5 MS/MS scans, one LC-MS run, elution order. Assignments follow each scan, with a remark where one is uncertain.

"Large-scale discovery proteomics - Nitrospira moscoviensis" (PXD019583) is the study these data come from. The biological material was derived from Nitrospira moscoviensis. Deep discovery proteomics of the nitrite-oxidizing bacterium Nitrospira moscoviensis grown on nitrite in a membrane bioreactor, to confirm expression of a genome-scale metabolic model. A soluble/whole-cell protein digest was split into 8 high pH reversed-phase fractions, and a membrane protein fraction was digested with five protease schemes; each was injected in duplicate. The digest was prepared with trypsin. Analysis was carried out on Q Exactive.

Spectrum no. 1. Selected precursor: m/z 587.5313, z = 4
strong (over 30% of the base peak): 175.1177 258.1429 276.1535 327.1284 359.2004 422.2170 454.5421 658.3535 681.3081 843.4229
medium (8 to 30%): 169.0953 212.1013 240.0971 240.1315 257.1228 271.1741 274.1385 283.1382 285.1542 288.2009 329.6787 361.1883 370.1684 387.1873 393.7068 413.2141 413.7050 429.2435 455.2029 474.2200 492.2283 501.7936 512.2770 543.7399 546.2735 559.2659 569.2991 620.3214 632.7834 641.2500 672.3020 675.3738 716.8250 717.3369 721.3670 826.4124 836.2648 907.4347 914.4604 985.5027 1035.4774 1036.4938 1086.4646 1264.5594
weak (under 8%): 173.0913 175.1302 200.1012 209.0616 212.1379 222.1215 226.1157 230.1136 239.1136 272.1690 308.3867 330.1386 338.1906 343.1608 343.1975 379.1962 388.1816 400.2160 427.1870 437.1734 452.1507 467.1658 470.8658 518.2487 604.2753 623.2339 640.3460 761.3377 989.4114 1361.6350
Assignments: y2 = 276.1535, y4 = 492.2283, y5 = 620.3214, y6 = 721.3670, y6^2 = 361.1883, y8 = 907.4347, y10 = 1035.4774, y10^2 = 518.2487, y12^2 = 604.2753, y13 = 1264.5594, y13^2 = 632.7834, y14^2 = 681.3081, y14^3 = 454.5421, y15^2 = 716.8250, b3 = 271.1741, b5 = 429.2435, b8 = 658.3535, b8^2 = 329.6787, b9^2 = 393.7068, b10 = 843.4229, b10^2 = 422.2170, b11 = 914.4604, b12 = 985.5027, y2-18 = 258.1429, y4-18 = 474.2200, y14-18^2 = 672.3020, b6-18 = 512.2770, b7-18 = 569.2991, b7-18^2 = 285.1542, b8-18 = 640.3460, b10-18^2 = 413.2141, b10-17^2 = 413.7050, internal-AP = 169.0953, internal-AT = 173.0913, internal-AQ = 200.1012, internal-PGG = 212.1013, internal-APG = 226.1157, internal-AAS = 230.1136, internal-AAP = 240.1315, internal-GAQ = 257.1228, internal-APGG = 283.1382, internal-PGGN(+0.98) = 327.1284
Likeliest peptide: KAASATGAQGAAPGGN(+0.98)GAGETKTDEK with an M+1 precursor
Match probability: 90%
Alternative assignments: none found
Explained intensity: 65%
Stretches of unproven order: K1-A3, S4-A5, T6-A8, G15-N16, G17-A18, G19-E20, T23-D24, E25-K26

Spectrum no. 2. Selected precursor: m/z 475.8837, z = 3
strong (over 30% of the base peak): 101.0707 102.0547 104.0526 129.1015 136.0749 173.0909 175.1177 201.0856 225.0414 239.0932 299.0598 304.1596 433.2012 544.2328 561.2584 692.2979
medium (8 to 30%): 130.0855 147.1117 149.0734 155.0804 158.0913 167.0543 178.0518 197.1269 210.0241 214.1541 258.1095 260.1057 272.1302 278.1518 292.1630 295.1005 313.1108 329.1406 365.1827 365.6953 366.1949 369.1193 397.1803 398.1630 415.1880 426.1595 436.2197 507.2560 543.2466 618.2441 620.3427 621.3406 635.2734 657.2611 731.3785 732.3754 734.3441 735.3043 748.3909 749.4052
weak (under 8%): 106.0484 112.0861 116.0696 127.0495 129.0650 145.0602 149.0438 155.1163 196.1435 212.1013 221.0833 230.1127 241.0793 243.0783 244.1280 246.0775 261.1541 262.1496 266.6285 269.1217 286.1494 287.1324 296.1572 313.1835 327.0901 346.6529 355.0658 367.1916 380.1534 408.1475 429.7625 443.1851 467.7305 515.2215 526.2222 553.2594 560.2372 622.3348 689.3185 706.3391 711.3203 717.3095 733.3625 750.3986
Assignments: y1 = 175.1177, y2 = 304.1596, y3 = 433.2012, y4 = 561.2584, y5 = 692.2979, y5^2 = 346.6529, b2 = 292.1630, b6 = 635.2734, b7 = 734.3441, y1-17 = 158.0913, y2-18 = 286.1494, y2-17 = 287.1324, y3-18 = 415.1880, y4-18 = 543.2466, y4-17 = 544.2328, y4-18^2 = 272.1302, b5-18 = 560.2372, b6-17 = 618.2441, b7-17 = 717.3095, immonium Q = 101.0707, immonium E = 102.0547, immonium M = 104.0526, immonium R-17 = 112.0861, immonium Y = 136.0749
Likeliest peptide: YKGNN(+0.98)GVMQEER
Match probability: 75%
Alternative assignments: YKGN(+0.98)NGVMQEER, probability 20%
These differ only in where the modification sits.

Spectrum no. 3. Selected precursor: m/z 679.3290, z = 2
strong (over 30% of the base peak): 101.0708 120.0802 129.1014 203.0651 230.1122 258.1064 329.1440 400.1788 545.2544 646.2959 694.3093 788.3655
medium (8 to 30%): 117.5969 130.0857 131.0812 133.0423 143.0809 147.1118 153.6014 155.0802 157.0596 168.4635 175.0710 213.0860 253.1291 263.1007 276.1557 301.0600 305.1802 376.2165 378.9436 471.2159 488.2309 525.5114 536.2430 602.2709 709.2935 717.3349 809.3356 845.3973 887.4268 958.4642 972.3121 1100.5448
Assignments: y1 = 147.1118, y2 = 276.1557, y4 = 488.2309, y5 = 545.2544, y6 = 646.2959, y7 = 717.3349, y8 = 788.3655, y9 = 887.4268, y10 = 958.4642, y12 = 1100.5448, b2 = 258.1064, b3 = 329.1440, b4 = 400.1788, b5 = 471.2159, y1-18 = 129.1014, y1-17 = 130.0857, a1 = 101.0708, a2 = 230.1122, internal-AA = 143.0809, internal-GP = 155.0802, internal-PD = 213.0860
Likeliest peptide: (+57.02)-AEAAAVAATGPDEK
Match probability: 60%
Alternative assignments: AE(+57.02)AAAVAATGPDEK, probability 15%
These differ only in where the modification sits.

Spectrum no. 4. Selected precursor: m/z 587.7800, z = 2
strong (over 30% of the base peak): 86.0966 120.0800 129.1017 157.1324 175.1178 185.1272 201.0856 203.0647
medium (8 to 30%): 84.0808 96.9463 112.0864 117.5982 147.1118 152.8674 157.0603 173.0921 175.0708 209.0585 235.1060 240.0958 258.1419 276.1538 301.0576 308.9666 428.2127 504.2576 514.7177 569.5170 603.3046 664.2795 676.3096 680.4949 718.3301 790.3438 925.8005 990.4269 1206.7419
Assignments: y1 = 147.1118, y2 = 276.1538, y4 = 504.2576, y6 = 676.3096, y7 = 790.3438, y9 = 990.4269, b2 = 185.1272, y1-18 = 129.1017, y2-18 = 258.1419, a2 = 157.1324, internal-AE-28 = 173.0921, internal-AE = 201.0856, internal-LAEN = 428.2127, immonium K-17 = 84.0808, immonium L/I = 86.0966
Likeliest peptide: ALAENGN(+0.98)DIEK
Match probability: 90%
Alternative assignments: ALAEN(+0.98)GNDIEK, probability 5%
These differ only in where the modification sits.
Explained intensity: 55%
Stretches of unproven order: A1-L2, A3-E4, G6-N7, D8-I9

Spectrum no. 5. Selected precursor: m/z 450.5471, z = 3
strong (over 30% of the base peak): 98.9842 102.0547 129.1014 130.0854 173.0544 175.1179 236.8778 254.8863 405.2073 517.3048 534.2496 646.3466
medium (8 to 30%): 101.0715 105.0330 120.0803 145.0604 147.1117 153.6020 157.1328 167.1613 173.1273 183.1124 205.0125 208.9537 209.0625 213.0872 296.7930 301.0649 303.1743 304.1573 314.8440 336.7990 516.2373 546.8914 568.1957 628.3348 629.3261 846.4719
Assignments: y1 = 175.1179, y2 = 303.1743, y4 = 517.3048, y5 = 646.3466, b2 = 173.0544, y5-18 = 628.3348, y5-17 = 629.3261, a2 = 145.0604, immonium Q = 101.0715, immonium E = 102.0547
Likeliest peptide: DGDSQTVETLQR with an M+1 precursor
Match probability: 99%
Alternative assignments: none found
Explained intensity: 42%
Stretches of unproven order: D1-G2, D3-V7, T9-L10